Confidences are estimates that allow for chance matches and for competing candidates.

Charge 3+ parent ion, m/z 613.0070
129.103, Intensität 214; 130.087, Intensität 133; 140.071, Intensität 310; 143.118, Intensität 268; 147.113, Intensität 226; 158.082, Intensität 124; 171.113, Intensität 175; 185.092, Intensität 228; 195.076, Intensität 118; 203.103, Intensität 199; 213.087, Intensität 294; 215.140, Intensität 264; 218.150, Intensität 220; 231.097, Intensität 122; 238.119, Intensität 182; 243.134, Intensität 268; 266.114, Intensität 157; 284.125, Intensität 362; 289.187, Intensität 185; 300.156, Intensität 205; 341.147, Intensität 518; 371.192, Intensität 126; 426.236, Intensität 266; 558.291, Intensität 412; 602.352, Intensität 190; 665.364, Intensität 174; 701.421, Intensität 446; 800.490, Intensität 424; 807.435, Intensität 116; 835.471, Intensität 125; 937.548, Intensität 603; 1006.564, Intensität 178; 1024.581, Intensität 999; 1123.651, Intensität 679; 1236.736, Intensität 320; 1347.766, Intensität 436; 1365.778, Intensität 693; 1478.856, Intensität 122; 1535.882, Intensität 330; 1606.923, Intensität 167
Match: ETAGIEIVSHVVELAAAK
Match confidence: very strong
Not ruled out: nothing close
Mods: none | Elemental formula: C81H137N21O27 | Monoisotopic mass: 1835.9993 Da | Precursor mass error: -0.1 ppm | Bond coverage: 14 of 17 | From protein: Chorismate synthase (aroC, A0ABY3ZBI2) | Order not shown by the fragments: E1-T2, E13-A15
Marked peaks: 129.10 y1-H2O, 130.09 y1-NH3, 143.12 internal GI-CO, 147.11 y1, 171.11 internal GI, 203.10 a2, 213.09 b2-H2O, 215.14 internal IE-CO, 218.15 y2, 231.10 b2, 243.13 internal IE, 284.13 b3-H2O, 289.19 y3, 300.16 internal GIE, 341.15 b4-H2O, 371.19 internal AGIE, 602.35 y6, 701.42 y7, 800.49 y8, 937.55 y9, 1006.56 y10-H2O, 1024.58 y10, 1123.65 y11, 1236.74 y12, 1347.77 y13-H2O, 1365.78 y13, 1478.86 y14, 1535.88 y15, 1606.92 y16

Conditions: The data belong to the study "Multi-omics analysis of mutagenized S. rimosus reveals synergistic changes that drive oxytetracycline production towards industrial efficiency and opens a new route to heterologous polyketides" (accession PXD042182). The specimen is from Streptomyces rimosus subsp. rimosus. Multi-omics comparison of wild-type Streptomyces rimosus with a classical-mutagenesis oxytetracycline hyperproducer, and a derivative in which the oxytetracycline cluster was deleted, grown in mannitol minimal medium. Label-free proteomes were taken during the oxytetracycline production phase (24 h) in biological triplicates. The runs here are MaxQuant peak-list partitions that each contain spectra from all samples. Conditions of this sample: material: cells. The proteins were cleaved with trypsin. The measurements were made on Q Exactive HF. Multiply charged fragments may be listed at their singly charged m/z, since the data were charge-deconvoluted.